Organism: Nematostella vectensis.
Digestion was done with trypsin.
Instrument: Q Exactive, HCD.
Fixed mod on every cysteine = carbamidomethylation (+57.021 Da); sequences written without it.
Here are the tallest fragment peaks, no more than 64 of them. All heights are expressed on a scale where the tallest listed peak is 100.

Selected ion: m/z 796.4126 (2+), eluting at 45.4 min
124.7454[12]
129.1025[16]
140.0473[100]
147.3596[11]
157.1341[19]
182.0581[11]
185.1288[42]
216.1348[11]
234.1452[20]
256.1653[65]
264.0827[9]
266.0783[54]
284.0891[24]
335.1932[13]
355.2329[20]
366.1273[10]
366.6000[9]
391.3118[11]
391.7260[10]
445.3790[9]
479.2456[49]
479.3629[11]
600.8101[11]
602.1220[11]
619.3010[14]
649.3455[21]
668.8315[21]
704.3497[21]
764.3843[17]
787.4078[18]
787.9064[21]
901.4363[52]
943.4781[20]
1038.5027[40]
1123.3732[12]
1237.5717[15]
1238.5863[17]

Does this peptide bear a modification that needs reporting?
Nope.

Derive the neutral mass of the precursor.
Take the m/z, subtract 1.00728, multiply what remains by 2, and you get 1590.811 Da.

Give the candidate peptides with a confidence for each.
ALAVAQHHDAVSGTSK
P(correct): 0.99

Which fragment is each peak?
129.10 is y1-H2O, 157.13 is a2, 185.13 is b2, 216.13 is y2-H2O, 234.15 is y2, 256.17 is b3, 335.19 is y3, 355.23 is b4, 479.25 is y5, 600.81 is b12(2+), 619.30 is y12(2+), 649.35 is y7, 668.83 is y13(2+), 704.35 is y14(2+), 764.38 is y8, 787.41 is p-H2O(2+), 787.91 is p-NH3(2+), 901.44 is y9, 943.48 is b9, 1038.50 is y10, 1237.57 is y12

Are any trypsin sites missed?
No, none.

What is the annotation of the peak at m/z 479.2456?
The identity of the m/z 479.2456 peak is y5: the last 5 residues (SGTSK), charge 1+.

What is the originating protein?
Alpha-mannosidase (NEMVEDRAFT_v1g244860, A7SFA1), residues 409 to 424.

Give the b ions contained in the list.
b2, b3, b4, b9 and b12.